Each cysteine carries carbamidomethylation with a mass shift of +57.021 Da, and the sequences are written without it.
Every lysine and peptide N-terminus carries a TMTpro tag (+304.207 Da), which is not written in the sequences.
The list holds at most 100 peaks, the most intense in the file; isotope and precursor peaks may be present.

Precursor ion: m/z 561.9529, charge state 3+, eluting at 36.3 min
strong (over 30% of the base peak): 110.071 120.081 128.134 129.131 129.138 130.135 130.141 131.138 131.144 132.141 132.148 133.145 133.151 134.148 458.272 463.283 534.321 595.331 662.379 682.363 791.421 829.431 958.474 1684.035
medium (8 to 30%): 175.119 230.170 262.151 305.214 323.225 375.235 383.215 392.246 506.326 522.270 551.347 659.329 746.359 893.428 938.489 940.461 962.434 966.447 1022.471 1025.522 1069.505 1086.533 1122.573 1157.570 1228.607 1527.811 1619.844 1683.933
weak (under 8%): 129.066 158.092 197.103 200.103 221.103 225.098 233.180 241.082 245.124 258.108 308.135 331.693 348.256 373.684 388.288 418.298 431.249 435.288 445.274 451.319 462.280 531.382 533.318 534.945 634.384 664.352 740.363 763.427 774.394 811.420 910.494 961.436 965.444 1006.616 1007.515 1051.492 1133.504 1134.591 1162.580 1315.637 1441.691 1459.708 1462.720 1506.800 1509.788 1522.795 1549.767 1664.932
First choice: SAAQEFSHM(+15.99)LSR
Assignment confidence: 0.99
Could also be: none in contention
Chemical formula: C65[13C]7H115N19[15N]2O23S; Calculated monoisotopic mass: 1682.8371 Da; Precursor error: -0.1 ppm; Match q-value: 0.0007; Taxon: Rattus norvegicus; Measured neutral mass: 1682.837 Da; Order taken from the database: none
Labelled peaks:
175.119,y1 +R
262.151,y2 +S
375.235,y3 +L
522.270,y4 +M(+15.99)
659.329,y5 +H
746.359,y6 +S
373.684,y6++
893.428,y7 +F
1022.471,y8 +E
392.246,b1 +S
463.283,b2 +A
534.321,b3 +A
662.379,b4 +Q
791.421,b5 +E
938.489,b6 +F
1025.522,b7 +S
1162.580,b8 +H
158.092,y1-NH3
245.124,y2-NH3
458.272,y4-CH4SO
595.331,y5-CH4SO
682.363,y6-CH4SO
829.431,y7-CH4SO
958.474,y8-CH4SO
1086.533,y9-CH4SO
1133.504,y9-NH3
1157.570,y10-CH4SO
1228.607,y11-CH4SO
445.274,b2-H2O
774.394,b5-NH3
1007.515,b7-H2O
435.288,a2
506.326,a3
634.384,a4
763.427,a5
910.494,a6
1134.591,a8
197.103,SH-CO internal
200.103,AQ internal
225.098,SH internal
258.108,QE internal
110.071,imm H
120.081,imm F
305.214,intact tag
128.134,reporter ion
129.131,reporter ion
129.138,reporter ion
130.135,reporter ion
130.141,reporter ion
131.138,reporter ion
131.144,reporter ion
132.141,reporter ion
132.148,reporter ion
133.145,reporter ion
133.151,reporter ion
134.148,reporter ion

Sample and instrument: Source species: Rattus norvegicus. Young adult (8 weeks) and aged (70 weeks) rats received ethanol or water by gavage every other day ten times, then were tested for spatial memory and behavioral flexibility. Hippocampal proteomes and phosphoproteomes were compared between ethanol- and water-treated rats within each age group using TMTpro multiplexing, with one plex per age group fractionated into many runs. Conditions of this sample: material: hippocampus; time: aged (70 weeks old at start); tmt mix: ethanol gavage and water gavage rats; fraction: 21. Digestion protease: trypsin. Mass spectrometer used: Q Exactive HF.